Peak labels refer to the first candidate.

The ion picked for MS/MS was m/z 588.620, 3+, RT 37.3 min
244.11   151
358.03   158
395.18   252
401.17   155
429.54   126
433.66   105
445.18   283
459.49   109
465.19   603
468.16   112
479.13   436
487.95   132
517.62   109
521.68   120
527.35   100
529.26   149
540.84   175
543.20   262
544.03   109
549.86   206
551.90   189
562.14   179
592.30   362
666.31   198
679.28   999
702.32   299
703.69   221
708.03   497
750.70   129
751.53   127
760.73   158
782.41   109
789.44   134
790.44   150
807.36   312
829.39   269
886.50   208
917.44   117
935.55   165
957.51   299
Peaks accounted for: y6 at 679.28, y13^2+ at 708.03, b9^2+ at 479.13, y5 at 592.30, y7 at 807.36, b9 at 957.51, y4 at 445.18, b7 at 829.39, b10^2+ at 543.20, b13^2+ at 703.69, b8 at 886.50, y10^2+ at 549.86, b6 at 666.31, y10-18^2+ at 540.84, y9 at 935.55, b14^2+ at 760.73, y2 at 244.11, y9-18 at 917.44, y9^2+ at 468.16
Shortlist:
* VLHGC[+57.0215]VYGAQSFSNPK - high
Modified residues: carbamidomethylation on C5
Theoretical neutral mass: 1762.8461 Da
Cleavages seen: 10 of 15
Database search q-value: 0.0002
From protein: Ral GTPase-activating protein subunit alpha-1 (Ralgapa1, Q6GYP7)
Location: 1431-1446
Protein's organism: Mus musculus
Measured neutral mass: 1762.838 Da

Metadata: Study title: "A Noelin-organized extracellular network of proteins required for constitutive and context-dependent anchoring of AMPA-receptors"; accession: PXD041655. Organisms in this study: Mus musculus and Rattus norvegicus. Experimental condition: method: Orbitrap Elite, nanoLC-MS/MS, CID top-10, positive; genotype: wild type; treatment: affinity purification with anti-GluA1-4 antibody mix. Protein digestion was performed with trypsin. Fragment ions were generated by CID. Fragment masses are of low resolution, good to about 0.5 m/z.